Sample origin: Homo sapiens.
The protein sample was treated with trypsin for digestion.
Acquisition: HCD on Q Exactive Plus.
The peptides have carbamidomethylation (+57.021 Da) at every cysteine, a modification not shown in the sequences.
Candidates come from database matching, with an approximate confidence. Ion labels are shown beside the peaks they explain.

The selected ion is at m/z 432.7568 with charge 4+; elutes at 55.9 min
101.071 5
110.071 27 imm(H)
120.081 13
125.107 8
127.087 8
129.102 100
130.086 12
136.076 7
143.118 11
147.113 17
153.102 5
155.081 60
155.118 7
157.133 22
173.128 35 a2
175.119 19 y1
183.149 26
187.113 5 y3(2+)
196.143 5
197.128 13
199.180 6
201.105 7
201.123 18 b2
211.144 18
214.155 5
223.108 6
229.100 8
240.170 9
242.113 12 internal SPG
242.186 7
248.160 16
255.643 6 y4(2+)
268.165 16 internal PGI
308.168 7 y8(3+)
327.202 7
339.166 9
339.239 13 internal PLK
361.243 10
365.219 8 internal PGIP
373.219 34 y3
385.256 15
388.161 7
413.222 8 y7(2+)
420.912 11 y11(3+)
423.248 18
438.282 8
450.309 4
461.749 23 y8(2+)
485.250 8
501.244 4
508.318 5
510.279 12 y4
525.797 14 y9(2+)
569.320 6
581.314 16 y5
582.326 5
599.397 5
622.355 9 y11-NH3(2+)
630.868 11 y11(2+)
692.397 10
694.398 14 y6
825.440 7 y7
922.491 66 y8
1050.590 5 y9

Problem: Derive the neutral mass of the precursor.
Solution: 1726.998 Da; that is (m/z − 1.00728) times 4.

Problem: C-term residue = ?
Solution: That is arginine (R).

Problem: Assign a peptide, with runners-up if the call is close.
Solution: LSPGIPLKPMLAHPTR
Certainty: 99%